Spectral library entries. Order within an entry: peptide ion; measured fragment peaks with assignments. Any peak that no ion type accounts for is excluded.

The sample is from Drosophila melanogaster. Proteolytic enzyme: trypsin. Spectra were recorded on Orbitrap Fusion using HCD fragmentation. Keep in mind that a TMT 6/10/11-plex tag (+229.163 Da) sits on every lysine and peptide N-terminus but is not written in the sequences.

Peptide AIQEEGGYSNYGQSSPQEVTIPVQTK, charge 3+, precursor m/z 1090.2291
136.0757 12 imm(Y)
198.1237 4 internal PQ-CO
226.1186 23 internal PQ
230.1701 16 intact tag
258.1083 4 internal QE
273.2122 3 a1+
301.2071 10 b1+
325.1869 3 internal PVQ
355.1609 26 internal PQE
376.2755 13 y1+
386.2963 3 a2+
414.2912 12 b2+
426.2345 4 internal PVQT
454.2295 8 internal PQEV
477.3233 18 y2+
542.3500 13 b3+
588.3547 4 y3-NH3+
605.3821 21 y3+
643.3987 4 a4+
671.3928 14 b4+
704.4507 5 y4+
772.4407 4 a5+
783.4930 3 y5-H2O+
800.4359 16 b5+
801.5032 100 y5+
857.4571 9 b6+
914.4787 19 b7+
914.5872 8 y6+
1015.6354 10 y7+
1049.5470 7 a8+
1077.5417 12 b8+
1114.7036 3 y8+
1164.5739 6 b9+
1278.6169 10 b10+
1441.6804 4 b11+
1498.7029 3 b12+
Posterior probability: 0.99

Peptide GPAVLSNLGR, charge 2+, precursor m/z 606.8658
158.0921 11 y1-NH3+
175.1187 31 y1+
230.1697 100 intact tag
259.1960 8 a1+
287.1910 18 b1+
455.2804 16 b3+
526.3538 10 a4+
554.3488 44 b4+
597.8599 9 prec-H2O++
659.3824 11 y6+
667.4330 19 b5+
754.4645 13 b6+
758.4506 7 y7+
868.5077 25 b7+
926.5402 23 y9+
Posterior probability: 0.99

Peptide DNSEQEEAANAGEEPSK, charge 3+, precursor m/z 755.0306
186.0872 11 internal AN
187.0712 4 internal GE
230.1700 18 intact tag
241.0817 13 internal EE-H2O
257.1242 5 internal AAN
258.1082 10 internal EQ
259.0922 12 internal EE
280.6835 8 y3++
345.1966 5 b1+
369.1400 4 internal EQE-H2O
376.2753 22 y1+
387.1506 4 internal EQE
459.2397 9 b2+
463.3074 22 y2+
546.2718 14 b3+
560.3600 100 y3+
647.3196 7 a4+
657.3040 4 b4-H2O+
671.3923 9 y4-H2O+
675.3143 46 b4+
689.4027 17 y4+
775.3782 5 a5+
803.3730 37 b5+
818.4454 6 y5+
875.4669 26 y6+
904.4208 5 a6+
932.4156 28 b6+
946.5040 7 y7+
1033.4630 5 a7+
1061.4579 24 b7+
1132.4946 14 b8+
1203.5322 7 b9+
Posterior probability: 0.99